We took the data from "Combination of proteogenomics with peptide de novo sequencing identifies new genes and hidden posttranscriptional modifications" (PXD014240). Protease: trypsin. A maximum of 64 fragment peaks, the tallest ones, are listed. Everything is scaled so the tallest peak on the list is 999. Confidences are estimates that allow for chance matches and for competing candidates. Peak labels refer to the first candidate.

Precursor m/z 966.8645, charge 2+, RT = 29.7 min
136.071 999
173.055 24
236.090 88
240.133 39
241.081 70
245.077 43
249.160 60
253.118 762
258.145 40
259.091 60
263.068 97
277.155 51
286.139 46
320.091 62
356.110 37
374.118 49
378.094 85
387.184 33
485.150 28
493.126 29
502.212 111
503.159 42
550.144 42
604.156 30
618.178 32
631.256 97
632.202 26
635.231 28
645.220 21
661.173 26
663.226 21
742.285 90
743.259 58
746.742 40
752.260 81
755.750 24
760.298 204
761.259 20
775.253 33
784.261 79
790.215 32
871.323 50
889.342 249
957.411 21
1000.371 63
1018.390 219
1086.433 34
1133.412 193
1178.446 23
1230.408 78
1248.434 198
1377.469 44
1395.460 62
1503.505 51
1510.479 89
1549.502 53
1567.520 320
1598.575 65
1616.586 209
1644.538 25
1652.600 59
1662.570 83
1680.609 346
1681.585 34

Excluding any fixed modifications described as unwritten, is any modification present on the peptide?
Yes, the peptide is modified: oxidation on M11.

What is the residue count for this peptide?
Residue count: 16.

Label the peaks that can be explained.
y2 +YA = 253.12 | b2 +KE = 258.15 | b3 +E = 387.18 | b4 +D = 502.21 | b5 +E = 631.26 | b6 +E = 760.30 | b7 +E = 889.34 | b8 +E = 1018.39 | b9 +D = 1133.41 | b10 +D = 1248.43 | b11 +M[Oxidation] = 1395.46 | b12 +D = 1510.48 | b12(2+) = 755.75 | b13 +G = 1567.52 | b13(2+) = 784.26 | b14 +L = 1680.61 | b2-H2O = 240.13 | b6-H2O = 742.29 | b7-H2O = 871.32 | b8-H2O = 1000.37 | b10-H2O = 1230.41 | b11-H2O = 1377.47 | b12-H2O(2+) = 746.74 | b13-H2O = 1549.50 | b13-H2O(2+) = 775.25 | b14-H2O = 1662.57 | a14 = 1652.60 | internal-DG = 173.06 | internal-EE-H2O = 241.08 | internal-ED = 245.08 | internal-LY-CO = 249.16 | internal-EE = 259.09 | internal-DM[Oxidation] = 263.07 | internal-LY = 277.16 | internal-DGL = 286.14 | internal-M[Oxidation]DG = 320.09 | internal-EED-H2O = 356.11 | internal-EED = 374.12 | internal-DDM[Oxidation] = 378.09 | internal-DDM[Oxidation]D = 493.13 | internal-EEDE = 503.16

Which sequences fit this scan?
KEEDEEEEDDM[Oxidation]DGLYA [very high]

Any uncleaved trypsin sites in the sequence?
Missed sites: 1, after K1.

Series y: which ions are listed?
y2.

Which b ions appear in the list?
b2, b3, b4, b5, b6, b7, b8, b9, b10, b11, b12, b13 and b14.

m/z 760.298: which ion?
The ion observed at m/z 760.298 is b6. It represents the first 6 residues (KEEDEE), charge 1+.